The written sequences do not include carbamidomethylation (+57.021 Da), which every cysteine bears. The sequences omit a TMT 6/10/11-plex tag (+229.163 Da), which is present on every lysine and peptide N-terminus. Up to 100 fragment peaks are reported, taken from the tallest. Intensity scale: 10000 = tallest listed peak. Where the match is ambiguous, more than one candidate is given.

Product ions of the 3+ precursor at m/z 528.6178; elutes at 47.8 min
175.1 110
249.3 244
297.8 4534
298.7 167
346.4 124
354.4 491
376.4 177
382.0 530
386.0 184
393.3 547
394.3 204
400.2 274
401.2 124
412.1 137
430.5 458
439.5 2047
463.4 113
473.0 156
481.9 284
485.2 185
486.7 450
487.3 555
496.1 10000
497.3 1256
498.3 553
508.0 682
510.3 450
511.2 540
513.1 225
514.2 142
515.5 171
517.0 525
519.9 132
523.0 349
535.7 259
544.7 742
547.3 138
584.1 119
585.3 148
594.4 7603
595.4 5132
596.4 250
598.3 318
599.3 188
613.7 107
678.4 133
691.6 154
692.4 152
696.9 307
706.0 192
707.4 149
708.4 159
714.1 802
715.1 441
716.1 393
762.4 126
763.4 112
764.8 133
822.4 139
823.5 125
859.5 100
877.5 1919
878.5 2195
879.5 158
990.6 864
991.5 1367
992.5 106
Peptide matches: {"YPGSGADLPPPQR": 0.99}
PTMs: only the fixed ones
Calculated monoisotopic mass: 1582.8306 Da
Mass error: +0.6 ppm
Backbone bonds with an ion: 5 of 12
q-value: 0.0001
Protein match: BRISC complex subunit Abraxas 2 (ABRAXAS2, Q15018)
Protein positions: 351-363
Organism: Homo sapiens
Assigned peaks:
- y3, 400.2
- y4 2+, 249.3
- y5, 594.4
- y5 2+, 297.8
- y6 2+, 354.4
- b1, 393.3
- b7, 877.5
- b7 2+, 439.5
- b8, 990.6
- b8 2+, 496.1
- b7-H2O 2+, 430.5
- b1 iso1, 394.3

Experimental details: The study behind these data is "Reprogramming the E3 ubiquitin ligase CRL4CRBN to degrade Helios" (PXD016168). The sample analysed here came from Homo sapiens. Conditions of this sample: run type: fraction series; strain: Jurkat; material: cells; health: T-cell acute lymphoblastic leukemia cell line; time: 4 hours; tmt channels: vehicle (DMSO) x3, ALV1 1 µM, ALV2 1 µM; fraction: 14. Peptides were produced with trypsin as the protease. Note that the data were acquired on Orbitrap Fusion Lumos with CID fragmentation. Fragment m/z values are accurate only to about 0.5.